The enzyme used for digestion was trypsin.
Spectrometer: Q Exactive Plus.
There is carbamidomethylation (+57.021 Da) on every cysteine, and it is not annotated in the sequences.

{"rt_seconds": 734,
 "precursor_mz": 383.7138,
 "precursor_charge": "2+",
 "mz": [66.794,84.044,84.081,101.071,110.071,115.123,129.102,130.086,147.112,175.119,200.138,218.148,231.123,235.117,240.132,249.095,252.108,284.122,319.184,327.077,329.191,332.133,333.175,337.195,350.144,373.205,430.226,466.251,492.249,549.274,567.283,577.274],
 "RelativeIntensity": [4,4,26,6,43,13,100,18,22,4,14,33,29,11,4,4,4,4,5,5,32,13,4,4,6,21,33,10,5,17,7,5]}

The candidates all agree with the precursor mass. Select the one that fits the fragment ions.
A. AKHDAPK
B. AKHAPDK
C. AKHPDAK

AKHPDAK, candidate C.

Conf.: 99%
Ions assigned:
  129.10 y1-18
  110.07 Imm-H
  218.15 y2
  430.23 y4
  84.08 Imm-K-17
  147.11 y1
  130.09 y1-17
  549.27 b5
  200.14 b2
  567.28 y5
  350.14 int(HPD)
  319.18 b3-18
  333.18 y3
  337.20 b3
  284.12 int(PDA)